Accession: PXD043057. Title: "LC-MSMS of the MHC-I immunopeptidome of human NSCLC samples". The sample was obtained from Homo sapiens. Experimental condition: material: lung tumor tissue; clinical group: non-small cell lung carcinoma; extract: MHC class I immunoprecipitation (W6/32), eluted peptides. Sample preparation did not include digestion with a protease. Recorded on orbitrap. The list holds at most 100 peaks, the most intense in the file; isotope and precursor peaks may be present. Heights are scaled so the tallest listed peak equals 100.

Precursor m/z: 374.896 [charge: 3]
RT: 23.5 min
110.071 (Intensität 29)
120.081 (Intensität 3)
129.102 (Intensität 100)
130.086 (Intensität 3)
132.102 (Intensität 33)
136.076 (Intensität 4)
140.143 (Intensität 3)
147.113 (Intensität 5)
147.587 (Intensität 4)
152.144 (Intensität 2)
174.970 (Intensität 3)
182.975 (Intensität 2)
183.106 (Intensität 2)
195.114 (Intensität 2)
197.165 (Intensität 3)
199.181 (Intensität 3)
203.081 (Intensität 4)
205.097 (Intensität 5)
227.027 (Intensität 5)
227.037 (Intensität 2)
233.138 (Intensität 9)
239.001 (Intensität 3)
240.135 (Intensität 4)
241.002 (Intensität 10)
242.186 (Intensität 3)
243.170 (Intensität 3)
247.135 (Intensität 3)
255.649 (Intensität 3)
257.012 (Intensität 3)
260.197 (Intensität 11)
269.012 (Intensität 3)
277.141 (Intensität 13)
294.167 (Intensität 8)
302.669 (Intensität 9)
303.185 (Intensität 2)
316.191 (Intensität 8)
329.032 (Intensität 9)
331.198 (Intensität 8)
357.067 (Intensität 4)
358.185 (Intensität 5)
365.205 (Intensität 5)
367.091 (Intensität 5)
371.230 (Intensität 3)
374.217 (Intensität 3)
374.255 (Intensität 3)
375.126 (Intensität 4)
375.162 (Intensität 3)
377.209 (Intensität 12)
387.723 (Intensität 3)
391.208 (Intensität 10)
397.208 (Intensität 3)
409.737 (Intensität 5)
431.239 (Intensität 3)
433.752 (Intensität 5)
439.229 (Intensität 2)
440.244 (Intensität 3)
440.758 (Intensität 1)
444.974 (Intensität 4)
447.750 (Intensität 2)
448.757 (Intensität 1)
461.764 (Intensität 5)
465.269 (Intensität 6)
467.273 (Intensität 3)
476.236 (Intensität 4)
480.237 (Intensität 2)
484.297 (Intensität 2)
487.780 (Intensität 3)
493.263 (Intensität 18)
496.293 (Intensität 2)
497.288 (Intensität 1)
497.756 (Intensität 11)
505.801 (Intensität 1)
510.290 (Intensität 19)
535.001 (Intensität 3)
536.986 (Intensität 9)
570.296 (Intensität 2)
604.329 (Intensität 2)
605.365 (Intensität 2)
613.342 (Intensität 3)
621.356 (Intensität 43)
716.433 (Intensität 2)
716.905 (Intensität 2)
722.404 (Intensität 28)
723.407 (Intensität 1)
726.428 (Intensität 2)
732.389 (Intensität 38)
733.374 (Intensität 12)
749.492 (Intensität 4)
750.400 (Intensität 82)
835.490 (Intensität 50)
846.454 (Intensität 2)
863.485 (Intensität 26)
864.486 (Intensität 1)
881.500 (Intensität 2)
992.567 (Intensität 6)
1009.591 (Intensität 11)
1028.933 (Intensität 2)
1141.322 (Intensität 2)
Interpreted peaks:
y1 +L 132.10
y2 +K 260.20
b2 +HR 294.17
b2^2 147.59
b3 +A 365.21
b3^2 183.11
b4 +Q 493.26
b4^2 247.14
b5 +K 621.36
b6 +E 750.40
b7 +L 863.49
b8^2 +K 496.29
y2-18 242.19
y2-17 243.17
y6-17^2 371.23
b2-17 277.14
b4-17 476.24
b5-17 604.33
b5-17^2 302.67
b6-18 732.39
b6-17 733.37
b7-17 846.45
b8-17^2 487.78
a4 465.27
a6 722.40
a7 835.49
internal RAQK 484.30
immonium H 110.07
a6 M+1 723.41
b7 M+1 864.49
Proposed peptide: HRAQKELKL (99%)
Matched intensity: 54%
Backbone bonds with an ion: 7 of 8
Protein match: Guanine nucleotide exchange factor for Rab-3A (RAB3IL1, Q8TBN0)
Species: Homo sapiens